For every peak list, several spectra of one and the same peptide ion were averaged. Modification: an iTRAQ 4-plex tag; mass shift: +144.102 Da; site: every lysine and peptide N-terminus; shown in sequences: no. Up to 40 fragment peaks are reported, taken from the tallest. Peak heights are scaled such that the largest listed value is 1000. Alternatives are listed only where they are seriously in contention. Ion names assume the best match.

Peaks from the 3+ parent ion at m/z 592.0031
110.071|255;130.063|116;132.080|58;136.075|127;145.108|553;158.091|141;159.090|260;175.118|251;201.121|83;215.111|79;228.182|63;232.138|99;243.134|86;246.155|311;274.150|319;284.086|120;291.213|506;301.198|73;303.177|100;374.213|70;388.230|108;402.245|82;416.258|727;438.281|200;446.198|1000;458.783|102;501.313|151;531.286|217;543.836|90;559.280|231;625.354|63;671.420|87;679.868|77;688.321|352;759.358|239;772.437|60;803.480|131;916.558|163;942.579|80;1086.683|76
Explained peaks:
y1+ +R: 175.118
y2+ +G: 232.138
y3+ +A: 303.177
y4+ +I: 416.258
y5+ +D: 531.286
y6+ +K: 803.480
y6++: 402.245
y7+ +L: 916.558
y7++: 458.783
y9++ +AV: 543.836
b1+ +E: 274.150
b3+ +GD: 446.198
b4+ +I: 559.280
b5+ +E: 688.321
b6+ +A: 759.358
b10++: 679.868
y1-NH3+: 158.091
y2-NH3+: 215.111
a1+: 246.155
int. IE: 243.134
int. KD: 388.230
int. LKD: 501.313
cleaved tag: 145.108
Best candidate: EGDIEAVLKDIAGR [firm, 99%]
PTMs: only the fixed ones
Share of listed intensity explained: 71%
Organism: Arabidopsis thaliana
Stretches of unproven order: G2-D3

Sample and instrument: Source organism: Arabidopsis thaliana. Frag. method: HCD.